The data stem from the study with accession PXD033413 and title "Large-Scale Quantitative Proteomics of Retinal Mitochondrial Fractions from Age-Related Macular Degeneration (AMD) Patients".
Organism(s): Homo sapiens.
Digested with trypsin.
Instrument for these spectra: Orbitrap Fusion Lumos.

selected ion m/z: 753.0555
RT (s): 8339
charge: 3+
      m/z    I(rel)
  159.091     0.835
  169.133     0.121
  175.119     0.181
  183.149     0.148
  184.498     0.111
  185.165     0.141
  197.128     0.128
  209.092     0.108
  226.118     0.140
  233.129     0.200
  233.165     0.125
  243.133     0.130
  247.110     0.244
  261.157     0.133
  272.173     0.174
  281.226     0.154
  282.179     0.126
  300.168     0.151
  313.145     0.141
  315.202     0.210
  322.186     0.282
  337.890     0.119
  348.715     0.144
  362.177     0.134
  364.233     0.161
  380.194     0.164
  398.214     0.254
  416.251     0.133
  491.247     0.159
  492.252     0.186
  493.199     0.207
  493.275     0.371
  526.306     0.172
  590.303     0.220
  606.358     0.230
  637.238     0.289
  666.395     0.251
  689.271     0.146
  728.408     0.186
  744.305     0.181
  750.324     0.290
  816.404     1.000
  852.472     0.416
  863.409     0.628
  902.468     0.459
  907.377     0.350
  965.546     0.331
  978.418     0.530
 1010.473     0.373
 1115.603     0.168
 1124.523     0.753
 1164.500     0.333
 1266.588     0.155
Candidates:
* [Gln->pyro-Glu]-QLC[Carbamidomethyl]DHILFNPAIWIHTPAK	99%
Precursor mass error: -3.0 ppm | Intensity explained: 37% | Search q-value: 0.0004 | Protein: Neurobeachin (NBEA, Q8NFP9) | Position in protein: 593-611 | Measured neutral mass: 2256.145 Da
Ions assigned:
159.091	imm(W)
197.128	a2
282.179	PAI internal
315.202	y3
364.233	HIL internal
416.251	y4
637.238	b5
666.395	y6
750.324	b6
852.472	y7
863.409	b7
965.546	y8
1010.473	b8
1124.523	b9